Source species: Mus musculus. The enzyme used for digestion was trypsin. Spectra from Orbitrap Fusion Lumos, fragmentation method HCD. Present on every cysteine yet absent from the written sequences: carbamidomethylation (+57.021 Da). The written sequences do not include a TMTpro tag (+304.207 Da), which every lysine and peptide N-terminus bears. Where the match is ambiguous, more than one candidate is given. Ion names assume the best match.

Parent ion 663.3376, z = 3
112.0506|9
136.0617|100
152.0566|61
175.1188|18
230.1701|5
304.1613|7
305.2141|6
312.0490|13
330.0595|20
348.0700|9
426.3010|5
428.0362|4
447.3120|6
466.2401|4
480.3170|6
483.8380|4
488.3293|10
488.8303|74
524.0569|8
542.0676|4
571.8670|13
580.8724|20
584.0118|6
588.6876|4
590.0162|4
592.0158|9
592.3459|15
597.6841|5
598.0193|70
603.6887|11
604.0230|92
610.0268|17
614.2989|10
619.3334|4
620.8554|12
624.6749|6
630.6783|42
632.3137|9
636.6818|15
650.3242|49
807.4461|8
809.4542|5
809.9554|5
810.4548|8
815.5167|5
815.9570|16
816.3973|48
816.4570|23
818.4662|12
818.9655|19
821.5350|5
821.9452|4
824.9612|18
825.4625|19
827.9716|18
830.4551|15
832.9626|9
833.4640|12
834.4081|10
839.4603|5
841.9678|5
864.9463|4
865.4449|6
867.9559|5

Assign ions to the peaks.
175.12 y_1, 466.24 y_3, 650.32 y_5, 447.31 b_2^2, 632.31 y_5-H2O, 816.40 y_7-H3PO4, 488.83 b_3-H3PO4^2, 620.86 b_5-H3PO4^2, 834.41 b_8-H2O^2, 630.68 prec-H3PO4^3, 305.21 cleaved tag

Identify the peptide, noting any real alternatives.
KRT[Phospho]PS[Phospho]PSYQR - 0.99

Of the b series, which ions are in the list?
b2.

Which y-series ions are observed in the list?
y1, y3 and y5.

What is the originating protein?
Zinc finger CCCH domain-containing protein 13 (Zc3h13, E9Q784), residues 351 to 360.

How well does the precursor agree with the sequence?
Calc. m/z 663.3386, error -1.5 ppm.